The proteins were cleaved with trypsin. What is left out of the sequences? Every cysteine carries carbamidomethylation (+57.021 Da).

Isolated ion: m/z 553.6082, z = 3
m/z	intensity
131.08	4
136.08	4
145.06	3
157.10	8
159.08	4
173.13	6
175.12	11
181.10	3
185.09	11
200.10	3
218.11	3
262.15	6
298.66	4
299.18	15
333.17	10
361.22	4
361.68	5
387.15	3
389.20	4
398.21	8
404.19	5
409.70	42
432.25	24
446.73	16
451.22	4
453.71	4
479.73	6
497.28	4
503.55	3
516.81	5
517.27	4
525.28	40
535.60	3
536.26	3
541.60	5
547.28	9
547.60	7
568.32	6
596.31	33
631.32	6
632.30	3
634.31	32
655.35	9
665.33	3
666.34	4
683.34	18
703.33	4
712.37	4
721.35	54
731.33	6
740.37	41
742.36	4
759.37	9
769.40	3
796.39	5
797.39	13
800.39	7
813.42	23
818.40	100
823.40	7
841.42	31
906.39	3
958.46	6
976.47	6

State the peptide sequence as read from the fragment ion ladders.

The precursor has m/z 553.6082 and charge 3+, which gives a neutral mass of 1657.803 Da.

y series | from C-terminus | start H2O + H+ (19.018):
y1 175.12: +156.10 = R
y2 262.15: +87.03 = S
y3 361.22: +99.07 = V
y4 432.25: +71.03 = A
y5 547.28: +115.03 = D
y6 634.31: +87.03 = S
y7 721.35: +87.04 = S
y8 818.40: +97.05 = P
y10 976.47: +158.07 = a gap (could be A + S, or G + T, in either order)
Final y -> MH+: 682.34 = a stretch of undetermined residues

Beginning at a proton (1.007), read the b ions from the N-terminus:
b? 299.18: +298.17 = a stretch of undetermined residues
b? 525.28: +226.10 = a gap (could be E + P, in either order)
b? 596.31: +71.03 = A
b? 683.34: +87.03 = S
b? 740.37: +57.03 = G
b? 841.42: +101.05 = T

Putting the steps together: <gap 298.17><gap 226.10>ASGTPSSDAVSR. This is not a full sequence.

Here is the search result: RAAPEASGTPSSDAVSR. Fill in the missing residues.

298.17 Da is RAA, whose residues add up to 298.175.
226.10 Da is PE, whose residues add up to 226.095.
Peptide mass: 1657.802 Da (calculated).

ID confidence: almost certain, 99%
Peaks accounted for:
* 131.08 = int(AS-CO)
* 145.06 = int(SG)
* 157.10 = int(PS-CO)
* 159.08 = int(AS)
* 175.12 = y_1
* 185.09 = int(PS)
* 262.15 = y_2
* 298.66 = b_6(2+)
* 299.18 = b_3
* 333.17 = b_7-H2O(2+)
* 361.22 = y_3
* 361.68 = b_8-H2O(2+)
* 387.15 = int(PSSD)
* 409.70 = y_8(2+)
* 432.25 = y_4
* 451.22 = y_9-H2O(2+)
* 479.73 = y_10-H2O(2+)
* 497.28 = a_5
* 525.28 = b_5
* 547.28 = y_5
* 547.60 = precursor-H2O(3+)
* 568.32 = a_6
* 596.31 = b_6
* 634.31 = y_6
* 655.35 = a_7
* 665.33 = b_7-H2O
* 683.34 = b_7
* 703.33 = y_7-H2O
* 712.37 = a_8
* 721.35 = y_7
* 740.37 = b_8
* 800.39 = y_8-H2O
* 813.42 = a_9
* 818.40 = y_8
* 823.40 = b_9-H2O
* 841.42 = b_9
* 958.46 = y_10-H2O
* 976.47 = y_10